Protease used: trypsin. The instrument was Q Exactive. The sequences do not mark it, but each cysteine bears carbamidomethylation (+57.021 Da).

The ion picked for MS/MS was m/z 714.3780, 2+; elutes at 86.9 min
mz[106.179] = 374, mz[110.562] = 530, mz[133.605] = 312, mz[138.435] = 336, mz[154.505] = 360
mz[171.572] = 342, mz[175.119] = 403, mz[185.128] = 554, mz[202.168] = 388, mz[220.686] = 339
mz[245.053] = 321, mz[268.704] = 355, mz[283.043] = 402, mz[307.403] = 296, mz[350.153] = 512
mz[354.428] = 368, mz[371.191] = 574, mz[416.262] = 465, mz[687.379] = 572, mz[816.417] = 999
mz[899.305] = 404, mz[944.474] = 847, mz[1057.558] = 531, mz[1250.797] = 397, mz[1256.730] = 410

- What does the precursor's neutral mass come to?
  That works out to 1426.741 Da: (m/z − 1.00728) × 2.

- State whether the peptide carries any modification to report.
  No, there is none to report.

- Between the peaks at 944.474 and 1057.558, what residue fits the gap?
  The spacing comes out at 113.084. That corresponds to leucine or isoleucine (L/I), residue mass 113.084.

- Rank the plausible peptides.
  LAADIQEAAEAAVR
Probability: 0.99

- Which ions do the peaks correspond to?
  175.119 = y1+, 185.128 = b2+, 371.191 = b4+, 416.262 = y4+, 687.379 = y7+, 816.417 = y8+, 944.474 = y9+, 1057.558 = y10+

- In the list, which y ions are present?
  y1, y4, y7, y8, y9 and y10.

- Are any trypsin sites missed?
  The peptide contains none.

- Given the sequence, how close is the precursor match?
  Against the calculated m/z of 714.3781, the error is -0.1 ppm.

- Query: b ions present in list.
  b2 and b4.